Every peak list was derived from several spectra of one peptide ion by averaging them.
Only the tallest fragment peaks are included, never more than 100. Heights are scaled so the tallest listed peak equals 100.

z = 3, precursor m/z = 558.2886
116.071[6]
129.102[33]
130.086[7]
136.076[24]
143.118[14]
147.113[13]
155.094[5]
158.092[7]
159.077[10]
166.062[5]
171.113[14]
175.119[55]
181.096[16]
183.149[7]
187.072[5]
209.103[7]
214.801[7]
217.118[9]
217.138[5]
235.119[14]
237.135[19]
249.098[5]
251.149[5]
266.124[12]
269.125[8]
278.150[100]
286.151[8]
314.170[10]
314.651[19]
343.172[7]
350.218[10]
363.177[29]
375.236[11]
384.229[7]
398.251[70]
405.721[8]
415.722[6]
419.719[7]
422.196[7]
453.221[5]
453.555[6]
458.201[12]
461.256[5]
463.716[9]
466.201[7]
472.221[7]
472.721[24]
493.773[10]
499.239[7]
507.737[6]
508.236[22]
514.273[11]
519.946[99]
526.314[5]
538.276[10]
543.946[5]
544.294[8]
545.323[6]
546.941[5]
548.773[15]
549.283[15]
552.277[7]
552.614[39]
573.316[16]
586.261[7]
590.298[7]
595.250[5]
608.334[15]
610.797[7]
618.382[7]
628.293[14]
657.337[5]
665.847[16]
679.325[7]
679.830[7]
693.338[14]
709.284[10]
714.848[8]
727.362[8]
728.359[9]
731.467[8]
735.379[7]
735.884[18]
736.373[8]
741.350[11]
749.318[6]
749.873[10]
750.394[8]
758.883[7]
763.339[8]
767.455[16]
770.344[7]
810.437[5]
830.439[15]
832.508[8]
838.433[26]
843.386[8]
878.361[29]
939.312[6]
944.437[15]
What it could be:
#1 DARDQYEIRTHLR	near certain, 99%
Calculated monoisotopic mass: 1671.8441 Da; Explained intensity: 33%; Bond coverage: 10 of 12; Protein match: Small ribosomal subunit protein uS10 (rpsJ, P0A7R5); Location: 60-72; Organism: Escherichia coli; Order not fixed by the main ion series: I8-R9, T10-H11
Annotation: 175.119 y(1) | 526.314 y(4) | 398.251 y(6)^2+ | 608.334 y(9)^2+ | 665.847 y(10)^2+ | 519.946 y(12)^3+ | 187.072 b(2) | 343.172 b(3) | 458.201 b(4) | 586.261 b(5) | 749.318 b(6) | 878.361 b(7) | 693.338 b(11)^2+ | 749.873 b(12)^2+ | 158.092 y(1)-NH3 | 657.337 y(10)-NH3^2+ | 735.379 y(11)-NH3^2+ | 159.077 a(2) | 552.614 precursor-NH3^3+ | 136.076 imm Y

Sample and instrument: The specimen is from Escherichia coli. Fragmentation | HCD.